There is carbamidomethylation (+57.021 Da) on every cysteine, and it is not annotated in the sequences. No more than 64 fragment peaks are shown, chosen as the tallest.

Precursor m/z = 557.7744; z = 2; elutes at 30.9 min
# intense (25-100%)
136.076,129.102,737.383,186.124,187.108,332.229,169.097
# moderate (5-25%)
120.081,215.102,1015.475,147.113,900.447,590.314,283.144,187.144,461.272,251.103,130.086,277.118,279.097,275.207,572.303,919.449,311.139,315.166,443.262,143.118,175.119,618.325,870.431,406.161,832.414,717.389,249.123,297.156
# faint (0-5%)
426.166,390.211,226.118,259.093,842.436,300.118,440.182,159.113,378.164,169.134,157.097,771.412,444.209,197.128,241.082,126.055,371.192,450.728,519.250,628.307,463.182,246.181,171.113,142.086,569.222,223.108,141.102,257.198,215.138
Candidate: VDYFEEGKK, probability 0.99
Elemental formula: C51H75N11O17
Calculated mass: 1113.5342 Da
Explained intensity: 82%
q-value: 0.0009
Protein's organism: Treponema denticola
Stretches of unproven order: none
Ions assigned: Imm-F 120.081, y1-H2O 129.102, y1-NH3 130.086, Imm-Y 136.076, y1 147.113, GK internal 186.124, a2 187.108, b2 215.102, EE-H2O internal 241.082, FE-CO internal 249.123, DY-CO internal 251.103, y2-H2O 257.198, EE internal 259.093, y2 275.207, FE internal 277.118, DY internal 279.097, YF-CO internal 283.144, EGK-H2O internal 297.156, YF internal 311.139, EGK internal 315.166, y3 332.229, b3 378.164, FEE internal 406.161, DYF internal 426.166, YFE internal 440.182, y4-H2O 443.262, EEGK internal 444.209, y7++ 450.728, y4 461.272, FEEG internal 463.182, YFEE internal 569.222, y5-H2O 572.303, y5 590.314, y6 737.383, y7 900.447, y8 1015.475

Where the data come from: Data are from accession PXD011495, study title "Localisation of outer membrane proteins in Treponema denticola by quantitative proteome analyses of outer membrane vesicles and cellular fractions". The sample was obtained from Treponema denticola ATCC 35405. Recorded for this sample: strain: ATCC 35405. Proteins were digested with trypsin. Instrument = Q Exactive.